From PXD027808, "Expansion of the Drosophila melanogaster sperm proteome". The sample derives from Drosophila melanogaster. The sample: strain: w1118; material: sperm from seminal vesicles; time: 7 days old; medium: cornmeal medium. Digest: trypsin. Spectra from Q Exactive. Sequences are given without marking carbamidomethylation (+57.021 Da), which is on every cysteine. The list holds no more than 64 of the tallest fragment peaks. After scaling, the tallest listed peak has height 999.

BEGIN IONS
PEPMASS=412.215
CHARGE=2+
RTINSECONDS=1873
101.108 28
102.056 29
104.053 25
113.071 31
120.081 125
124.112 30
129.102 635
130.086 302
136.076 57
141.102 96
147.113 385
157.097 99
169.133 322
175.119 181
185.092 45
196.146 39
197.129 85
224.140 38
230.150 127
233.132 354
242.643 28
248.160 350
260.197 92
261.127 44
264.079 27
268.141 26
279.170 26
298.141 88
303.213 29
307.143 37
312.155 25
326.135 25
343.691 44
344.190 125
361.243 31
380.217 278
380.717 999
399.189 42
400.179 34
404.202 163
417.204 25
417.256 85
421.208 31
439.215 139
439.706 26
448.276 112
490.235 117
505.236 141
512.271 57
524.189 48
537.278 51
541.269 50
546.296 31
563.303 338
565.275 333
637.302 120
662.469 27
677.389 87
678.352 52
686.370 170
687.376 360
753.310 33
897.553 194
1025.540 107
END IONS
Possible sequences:
1. M[+15.9949]IDSITK, probability 99%
Modified residues: oxidation on M1
Chemical formula: C34H62N8O13S
Share of listed intensity explained: 39%
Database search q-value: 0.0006
From protein: GH11706p (Dmel\CG14355, Q9VFM5)
Residues: 261-267
Fragment annotation: 101.108 imm. K; 104.053 imm. M; 129.102 y1-H2O; 130.086 y1-NH3; 147.113 y1; 197.129 b2-CH4SO; 230.150 y2-H2O; 233.132 a2; 248.160 y2; 261.127 b2; 312.155 b3-CH4SO; 361.243 y3; 380.217 parent-CH4SO++; 399.189 b4-CH4SO; 448.276 y4; 512.271 b5-CH4SO; 563.303 y5